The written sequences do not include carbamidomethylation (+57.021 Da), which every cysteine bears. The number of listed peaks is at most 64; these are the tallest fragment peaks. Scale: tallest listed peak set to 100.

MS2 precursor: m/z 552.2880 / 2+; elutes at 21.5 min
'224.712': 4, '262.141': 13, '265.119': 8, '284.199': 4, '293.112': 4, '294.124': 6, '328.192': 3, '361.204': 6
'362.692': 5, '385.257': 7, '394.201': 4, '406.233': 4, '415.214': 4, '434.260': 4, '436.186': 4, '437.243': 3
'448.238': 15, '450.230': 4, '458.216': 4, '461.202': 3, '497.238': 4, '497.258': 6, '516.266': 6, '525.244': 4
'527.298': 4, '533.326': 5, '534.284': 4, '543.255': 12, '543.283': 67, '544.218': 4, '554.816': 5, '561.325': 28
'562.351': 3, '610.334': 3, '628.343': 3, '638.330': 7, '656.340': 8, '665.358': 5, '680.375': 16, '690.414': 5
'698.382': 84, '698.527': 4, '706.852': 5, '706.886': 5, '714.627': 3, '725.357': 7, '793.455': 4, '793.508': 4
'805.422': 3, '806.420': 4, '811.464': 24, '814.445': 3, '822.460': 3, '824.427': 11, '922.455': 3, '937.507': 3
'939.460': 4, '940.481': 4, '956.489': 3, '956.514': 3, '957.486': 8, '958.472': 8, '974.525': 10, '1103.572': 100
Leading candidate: EYIHLSVDK (0.99)
PTMs: none
Formula: C50H78N12O16
Calculated monoisotopic mass: 1102.5659 Da
Explained intensity: 73%
Neutral mass: 1102.561 Da
Order not fixed by the main ion series: D8-K9
Ion assignments:
'224.712': 4 unassigned, '262.141': 13 y2+, '265.119': 8 a2+, '284.199': 4 unassigned, '293.112': 4 b2+, '294.124': 6 unassigned, '328.192': 3 unassigned, '361.204': 6 y3+
'362.692': 5 unassigned, '385.257': 7 unassigned, '394.201': 4 unassigned, '406.233': 4 y7++, '415.214': 4 int LSVD, '434.260': 4 unassigned, '436.186': 4 unassigned, '437.243': 3 unassigned
'448.238': 15 y4+, '450.230': 4 unassigned, '458.216': 4 unassigned, '461.202': 3 unassigned, '497.238': 4 unassigned, '497.258': 6 unassigned, '516.266': 6 unassigned, '525.244': 4 b4-H2O+
'527.298': 4 int YIHL, '533.326': 5 unassigned, '534.284': 4 unassigned, '543.255': 12 b4+, '543.283': 67 precursor-H2O++, '544.218': 4 unassigned, '554.816': 5 unassigned, '561.325': 28 y5+
'562.351': 3 unassigned, '610.334': 3 unassigned, '628.343': 3 a5+, '638.330': 7 b5-H2O+, '656.340': 8 b5+, '665.358': 5 unassigned, '680.375': 16 y6-H2O+, '690.414': 5 unassigned
'698.382': 84 y6+, '698.527': 4 unassigned, '706.852': 5 unassigned, '706.886': 5 unassigned, '714.627': 3 unassigned, '725.357': 7 b6-H2O+, '793.455': 4 y7-H2O+, '793.508': 4 unassigned
'805.422': 3 unassigned, '806.420': 4 unassigned, '811.464': 24 y7+, '814.445': 3 unassigned, '822.460': 3 unassigned, '824.427': 11 b7-H2O+, '922.455': 3 unassigned, '937.507': 3 unassigned
'939.460': 4 b8-H2O+, '940.481': 4 unassigned, '956.489': 3 unassigned, '956.514': 3 y8-H2O+, '957.486': 8 unassigned, '958.472': 8 unassigned, '974.525': 10 y8+, '1103.572': 100 precursor+

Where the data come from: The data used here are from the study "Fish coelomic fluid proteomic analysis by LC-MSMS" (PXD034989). Sample conditions: organism: Oncorhynchus mykiss. Digestion enzyme: trypsin. Which instrument? timsTOF Pro.